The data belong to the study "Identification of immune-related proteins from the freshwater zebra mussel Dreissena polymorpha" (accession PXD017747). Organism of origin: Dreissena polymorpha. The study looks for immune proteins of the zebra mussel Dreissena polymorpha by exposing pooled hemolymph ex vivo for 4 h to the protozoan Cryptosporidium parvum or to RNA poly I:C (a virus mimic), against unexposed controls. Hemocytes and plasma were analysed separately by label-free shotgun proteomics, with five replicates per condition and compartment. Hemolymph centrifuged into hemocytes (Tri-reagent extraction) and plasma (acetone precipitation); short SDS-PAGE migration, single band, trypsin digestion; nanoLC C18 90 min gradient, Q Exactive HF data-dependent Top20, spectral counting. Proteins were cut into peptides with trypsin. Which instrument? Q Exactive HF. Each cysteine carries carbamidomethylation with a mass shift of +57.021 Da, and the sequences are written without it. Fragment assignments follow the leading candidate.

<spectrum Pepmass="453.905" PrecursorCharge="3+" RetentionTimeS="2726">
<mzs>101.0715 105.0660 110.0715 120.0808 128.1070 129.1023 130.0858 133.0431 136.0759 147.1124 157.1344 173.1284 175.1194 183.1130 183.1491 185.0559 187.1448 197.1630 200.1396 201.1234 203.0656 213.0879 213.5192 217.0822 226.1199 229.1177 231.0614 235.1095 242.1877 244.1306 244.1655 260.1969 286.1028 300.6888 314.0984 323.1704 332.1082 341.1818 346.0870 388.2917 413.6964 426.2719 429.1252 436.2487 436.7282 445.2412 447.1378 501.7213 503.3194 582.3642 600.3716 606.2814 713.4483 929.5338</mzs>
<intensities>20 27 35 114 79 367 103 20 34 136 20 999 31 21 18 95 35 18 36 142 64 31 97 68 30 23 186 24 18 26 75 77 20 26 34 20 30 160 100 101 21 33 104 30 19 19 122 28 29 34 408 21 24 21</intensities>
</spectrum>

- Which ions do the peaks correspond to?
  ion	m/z
y1	147.1124
y2	260.1969
y3	388.2917
y4	503.3194
y5	600.3716
y5²⁺	300.6888
y8	929.5338
b2	201.1234
y1-H2O	129.1023
y1-NH3	130.0858
y2-H2O	242.1877
y5-H2O	582.3642
b2-H2O	183.1130
a2	173.1284
internal DD-CO	203.0656
internal PD	213.0879
internal DT	217.0822
internal ID	229.1177
internal DD	231.0614
internal DK	244.1306
internal DDT-H2O	314.0984
internal DDT	332.1082
internal PDK	341.1818
internal DDD	346.0870
internal DDDT	447.1378

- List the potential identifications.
  SIDDDTLPDKLK
Assignment confidence: high